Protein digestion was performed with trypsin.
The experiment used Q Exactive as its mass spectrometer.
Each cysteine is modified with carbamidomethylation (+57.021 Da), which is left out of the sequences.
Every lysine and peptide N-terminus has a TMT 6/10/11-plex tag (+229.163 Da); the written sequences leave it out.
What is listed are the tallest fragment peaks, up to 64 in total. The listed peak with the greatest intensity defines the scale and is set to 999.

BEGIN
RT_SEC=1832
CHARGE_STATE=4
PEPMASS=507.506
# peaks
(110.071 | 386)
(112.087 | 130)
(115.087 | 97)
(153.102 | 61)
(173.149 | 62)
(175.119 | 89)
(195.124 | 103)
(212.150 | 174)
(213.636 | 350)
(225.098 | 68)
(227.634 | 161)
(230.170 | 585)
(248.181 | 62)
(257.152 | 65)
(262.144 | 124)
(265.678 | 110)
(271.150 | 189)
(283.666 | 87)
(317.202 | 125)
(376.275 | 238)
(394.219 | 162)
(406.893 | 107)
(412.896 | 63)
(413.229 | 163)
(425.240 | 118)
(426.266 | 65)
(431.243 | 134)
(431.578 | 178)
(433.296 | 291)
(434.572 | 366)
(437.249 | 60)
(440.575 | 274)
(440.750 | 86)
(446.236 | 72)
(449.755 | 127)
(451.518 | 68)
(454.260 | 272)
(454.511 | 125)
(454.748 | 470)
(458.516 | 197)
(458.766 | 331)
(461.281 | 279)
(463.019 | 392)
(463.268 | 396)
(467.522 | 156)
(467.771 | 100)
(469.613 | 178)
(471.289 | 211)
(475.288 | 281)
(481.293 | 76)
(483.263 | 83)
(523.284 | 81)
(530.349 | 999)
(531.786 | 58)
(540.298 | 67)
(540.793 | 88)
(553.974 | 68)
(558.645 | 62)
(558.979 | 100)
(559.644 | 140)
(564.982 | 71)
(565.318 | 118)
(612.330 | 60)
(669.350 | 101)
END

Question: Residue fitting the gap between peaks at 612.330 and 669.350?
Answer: Observed difference: 57.020. Matching residue: glycine (G). Residue mass: 57.021.

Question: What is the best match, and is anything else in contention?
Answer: SHSAGRT(+79.97)PGRT(+79.97)PGK
Reliability: 99%

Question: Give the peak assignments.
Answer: 110.07 Imm-H, 112.09 Imm-R-NH3, 227.63 b2^2+, 230.17 tag ion, 262.14 b3-H2O^2+, 265.68 y3^2+, 271.15 b3^2+, 317.20 b1, 376.28 y1, 413.23 b6^2+, 426.27 a2, 433.30 y2, 454.26 b2, 454.75 b7-H3PO4^2+, 523.28 b3-H2O, 530.35 y3, 531.79 b9-H3PO4^2+, 612.33 b4, 669.35 b5

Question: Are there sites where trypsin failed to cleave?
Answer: 2; cleavage was missed after R6 and R10.

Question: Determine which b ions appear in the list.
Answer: b1, b2, b3, b4, b5 and b6.

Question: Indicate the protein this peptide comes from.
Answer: Cell division cycle protein 20 homolog (CDC20, Q12834), residues 49 to 62.

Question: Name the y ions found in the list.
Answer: y1, y2 and y3.